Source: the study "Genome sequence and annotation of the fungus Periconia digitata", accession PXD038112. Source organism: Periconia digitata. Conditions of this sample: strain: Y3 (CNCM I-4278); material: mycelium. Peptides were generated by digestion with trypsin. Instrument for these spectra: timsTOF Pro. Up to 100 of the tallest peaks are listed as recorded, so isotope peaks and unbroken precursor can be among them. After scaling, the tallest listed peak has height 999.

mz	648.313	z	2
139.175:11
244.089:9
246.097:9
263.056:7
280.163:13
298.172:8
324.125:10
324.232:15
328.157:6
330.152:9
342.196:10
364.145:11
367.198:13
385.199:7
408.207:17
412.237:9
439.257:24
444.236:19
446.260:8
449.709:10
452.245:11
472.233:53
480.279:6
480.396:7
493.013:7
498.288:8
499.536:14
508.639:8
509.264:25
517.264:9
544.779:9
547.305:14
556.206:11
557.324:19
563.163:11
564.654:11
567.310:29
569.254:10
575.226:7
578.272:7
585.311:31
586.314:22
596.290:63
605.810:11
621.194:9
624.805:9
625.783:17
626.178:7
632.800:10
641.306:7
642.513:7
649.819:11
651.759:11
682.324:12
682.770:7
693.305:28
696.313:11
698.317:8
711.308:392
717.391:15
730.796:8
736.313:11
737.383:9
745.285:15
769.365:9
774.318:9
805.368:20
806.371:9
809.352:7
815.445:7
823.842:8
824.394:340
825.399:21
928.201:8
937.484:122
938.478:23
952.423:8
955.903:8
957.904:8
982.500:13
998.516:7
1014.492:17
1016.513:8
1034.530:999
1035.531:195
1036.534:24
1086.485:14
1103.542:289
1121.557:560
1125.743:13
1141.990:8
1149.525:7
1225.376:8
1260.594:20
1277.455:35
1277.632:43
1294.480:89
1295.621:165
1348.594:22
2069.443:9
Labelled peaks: 244.089 is b3-H2O, 280.163 is int(SPL-H2O), 298.172 is int(SPL), 408.207 is y4, 472.233 is b5, 509.264 is y5, 557.324 is a6, 567.310 is b6-H2O, 578.272 is y6-H2O, 585.311 is b6, 586.314 is b6 13C, 596.290 is y6, 682.324 is b7-H2O, 693.305 is y7-H2O, 711.308 is y7, 769.365 is b8-H2O, 824.394 is y8, 825.399 is y8 13C, 937.484 is y9, 1016.513 is y10-H2O, 1034.530 is y10, 1035.531 is y10 13C, 1036.534 is y10 13C2, 1103.542 is y11-H2O, 1121.557 is y11, 1149.525 is b12, 1295.621 is prec
Candidate sequences:
* SSSPLIDSTSSSK (confidence 99%)
PTMs: none
Elemental formula: C52H90N14O24
Theoretical neutral mass: 1294.6252 Da
Bond coverage: 9 of 12
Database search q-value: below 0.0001
Source protein: Proteasome subunit alpha type (PDIGIT_LOCUS1636, A0A9W4U3A6)
Protein positions: 51-63
Measured neutral mass: 1294.611 Da
Residues whose order the peaks leave open: none